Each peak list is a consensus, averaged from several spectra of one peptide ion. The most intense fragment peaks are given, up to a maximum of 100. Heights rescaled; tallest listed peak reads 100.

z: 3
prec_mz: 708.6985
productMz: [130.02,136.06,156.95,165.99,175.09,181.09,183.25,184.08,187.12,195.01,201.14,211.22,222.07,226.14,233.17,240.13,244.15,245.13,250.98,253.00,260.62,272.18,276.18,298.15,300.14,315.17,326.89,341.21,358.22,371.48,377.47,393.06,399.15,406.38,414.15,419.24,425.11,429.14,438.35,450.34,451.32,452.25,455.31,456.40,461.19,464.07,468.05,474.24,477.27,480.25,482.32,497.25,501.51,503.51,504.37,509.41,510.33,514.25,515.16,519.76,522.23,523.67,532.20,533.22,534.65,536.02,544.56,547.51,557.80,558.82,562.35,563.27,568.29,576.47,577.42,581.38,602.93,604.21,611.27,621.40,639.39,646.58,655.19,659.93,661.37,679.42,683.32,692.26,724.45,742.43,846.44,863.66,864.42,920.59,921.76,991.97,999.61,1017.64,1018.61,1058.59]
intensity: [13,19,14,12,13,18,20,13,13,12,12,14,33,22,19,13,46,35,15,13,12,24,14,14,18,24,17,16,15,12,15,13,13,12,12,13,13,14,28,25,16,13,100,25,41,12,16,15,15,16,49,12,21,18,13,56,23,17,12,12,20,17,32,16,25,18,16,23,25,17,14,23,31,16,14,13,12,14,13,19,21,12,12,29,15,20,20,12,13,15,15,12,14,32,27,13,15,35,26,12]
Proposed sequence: M(ox)PSSLPLST(ph)PPPIAAIPNPK
ID confidence: about even
Other possibilities: M(ox)PSSLPLS(ph)TPPPIAAIPNPK (less likely)
Fragment annotation (first sequence):
  226.14 y2-H2O
  244.15 y2
  341.21 y3-NH3
  358.22 y3
  419.24 b4
  455.31 y4
  456.40 y4 isotope
  509.41 y10(2+)
  514.25 b5-H2O
  532.20 b5
  557.80 y11(2+)
  568.29 y5
  611.27 b6-H2O
  621.40 y6-H2O
  639.39 y6
  742.43 b7
  920.59 y9
  1017.64 y10
  1018.61 y10 isotope

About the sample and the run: The sample is from Zea mays. Fragment ions were generated by HCD. The fragment scans are low resolution (about ±0.5 m/z).